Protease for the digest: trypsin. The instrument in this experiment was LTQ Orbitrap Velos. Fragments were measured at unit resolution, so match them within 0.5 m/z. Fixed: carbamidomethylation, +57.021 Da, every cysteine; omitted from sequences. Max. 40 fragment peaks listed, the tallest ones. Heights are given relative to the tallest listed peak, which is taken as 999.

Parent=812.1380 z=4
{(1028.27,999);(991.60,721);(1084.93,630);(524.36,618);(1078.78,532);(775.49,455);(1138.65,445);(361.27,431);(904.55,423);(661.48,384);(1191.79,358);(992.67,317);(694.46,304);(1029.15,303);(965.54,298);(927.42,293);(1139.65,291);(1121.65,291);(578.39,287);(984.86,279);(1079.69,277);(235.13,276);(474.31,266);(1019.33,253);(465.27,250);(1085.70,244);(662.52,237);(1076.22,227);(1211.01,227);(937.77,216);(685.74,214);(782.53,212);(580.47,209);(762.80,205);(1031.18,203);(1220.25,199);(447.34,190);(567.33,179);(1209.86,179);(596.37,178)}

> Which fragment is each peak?
361.27 = y2 +WR; 524.36 = y3 +Y; 661.48 = y4 +H; 775.49 = y5 +N; 904.55 = y6 +E; 991.60 = y7 +S; 1138.65 = y8 +F; 1209.86 = y9 +A; 580.47 = y14^3+; 984.86 = y16^2+ +DN; 1028.27 = y17^2+ +S; 685.74 = y17^3+; 1084.93 = y18^2+ +L; 1220.25 = y21^2+ +SAL; 694.46 = b6; 965.54 = b9 +LSA; 1078.78 = b10 +L; 1191.79 = b11 +L; 937.77 = b18^2+; 1121.65 = y8-NH3; 578.39 = b5-NH3; 992.67 = y7 iso1; 1079.69 = b10 iso1; 1139.65 = y8 iso1

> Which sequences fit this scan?
CSPHLVLSALLSDNHGATYAFSENHYWR
Assignment confidence: very high, 99%

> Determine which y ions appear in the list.
y2, y3, y4, y5, y6, y7, y8, y9, y14, y16, y17, y18 and y21.